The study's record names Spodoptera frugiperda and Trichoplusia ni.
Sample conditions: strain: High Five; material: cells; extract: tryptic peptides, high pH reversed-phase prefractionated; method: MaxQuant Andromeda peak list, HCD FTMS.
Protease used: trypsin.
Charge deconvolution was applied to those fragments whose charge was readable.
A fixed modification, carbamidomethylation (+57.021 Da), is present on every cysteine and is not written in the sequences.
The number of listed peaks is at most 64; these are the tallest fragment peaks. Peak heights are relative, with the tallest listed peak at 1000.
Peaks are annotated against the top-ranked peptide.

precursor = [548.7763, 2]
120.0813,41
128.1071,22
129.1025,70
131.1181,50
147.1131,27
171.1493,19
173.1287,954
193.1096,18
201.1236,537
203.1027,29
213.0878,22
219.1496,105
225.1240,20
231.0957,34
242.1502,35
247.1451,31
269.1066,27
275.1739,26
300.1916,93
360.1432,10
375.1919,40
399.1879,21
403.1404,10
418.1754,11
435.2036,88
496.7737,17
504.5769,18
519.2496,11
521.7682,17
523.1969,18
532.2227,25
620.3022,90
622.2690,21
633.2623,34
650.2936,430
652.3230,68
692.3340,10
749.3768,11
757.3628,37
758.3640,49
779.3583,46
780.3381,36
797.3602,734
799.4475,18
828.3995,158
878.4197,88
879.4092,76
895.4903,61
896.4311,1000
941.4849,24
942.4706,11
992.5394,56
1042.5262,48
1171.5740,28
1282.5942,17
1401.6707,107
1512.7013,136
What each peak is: 120.0813 = immonium F; 129.1025 = y1-H2O; 147.1131 = y1; 173.1287 = a2; 201.1236 = b2; 219.1496 = internal VF-CO; 247.1451 = internal VF; 275.1739 = y2; 300.1916 = b3; 399.1879 = y6(2+); 403.1404 = internal NCQ; 418.1754 = y3-NH3; 435.2036 = y3; 523.1969 = internal FTNC; 532.2227 = y4-NH3; 633.2623 = y5-NH3; 650.2936 = y5; 779.3583 = y6-H2O; 780.3381 = y6-NH3; 797.3602 = y6; 878.4197 = y7-H2O; 879.4092 = y7-NH3; 896.4311 = y7
ID: TVVFTNCQK
Confidence: confident
Modifications: only the fixed ones
Elemental formula: C47H77N13O15S
Mass error: -0.2 ppm
Bond coverage: 6 of 8
Organism: Trichoplusia ni
Neutral mass: 1095.538 Da
Order not shown by the fragments: T1-V2, T5-N6